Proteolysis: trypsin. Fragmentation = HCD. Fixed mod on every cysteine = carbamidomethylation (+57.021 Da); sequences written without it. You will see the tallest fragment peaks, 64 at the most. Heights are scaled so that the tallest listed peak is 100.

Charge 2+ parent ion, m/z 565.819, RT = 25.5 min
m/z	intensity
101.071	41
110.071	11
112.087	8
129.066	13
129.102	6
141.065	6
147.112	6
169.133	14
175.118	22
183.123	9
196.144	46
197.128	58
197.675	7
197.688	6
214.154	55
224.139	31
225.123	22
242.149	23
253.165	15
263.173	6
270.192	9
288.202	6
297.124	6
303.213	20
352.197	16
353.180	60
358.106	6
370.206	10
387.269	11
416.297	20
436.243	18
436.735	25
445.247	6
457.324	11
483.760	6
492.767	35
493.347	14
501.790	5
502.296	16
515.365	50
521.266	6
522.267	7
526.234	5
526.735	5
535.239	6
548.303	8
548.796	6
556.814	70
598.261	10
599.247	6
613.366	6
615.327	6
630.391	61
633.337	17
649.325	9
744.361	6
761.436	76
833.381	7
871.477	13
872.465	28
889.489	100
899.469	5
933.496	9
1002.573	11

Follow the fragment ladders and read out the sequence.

Precursor: m/z 565.819; charge: 2+; neutral mass: 1129.623 Da.

y series, C-terminal residue first, counted from water plus a proton (19.018):
y1 147.112: +128.094 = K
y2 303.213: +156.101 = R
y3 416.297: +113.084 = L/I
y4 515.365: +99.068 = V
y5 630.391: +115.026 = D
y6 761.436: +131.045 = M
y7 889.489: +128.053 = Q
y8 1002.573: +113.084 = L/I
From the last y ion up to MH+: 128.06 = Q

b ladder, starting at 1.007 for a proton, read from the N-terminus:
b2 242.149: +241.142 = a mass that would fit L/I + Q
b3 370.206: +128.057 = Q

QLQMDVIRK matches; calculated mass 1129.628 Da. Caveat: nothing in these steps tells L from I.

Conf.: 0.99
Interpreted peaks:
889.489 y7
761.436 y6
556.814 prec-H2O^2
630.391 y5
353.180 b3-NH3
214.154 a2
515.365 y4
101.071 a1
492.767 b8^2
224.139 b2-H2O
872.465 y7-NH3
436.735 y7-NH3^2
242.149 b2
225.123 b2-NH3
416.297 y3
303.213 y2
436.243 y7-H2O^2
352.197 b3-H2O
871.477 y7-H2O
1002.573 y8
598.261 b5-H2O
370.206 b3
270.192 int. IR
112.087 immonium R-NH3
147.112 y1
445.247 y7^2
129.102 y1-H2O
599.247 b5-NH3
483.760 b8-H2O^2
613.366 y5-NH3
501.790 y8^2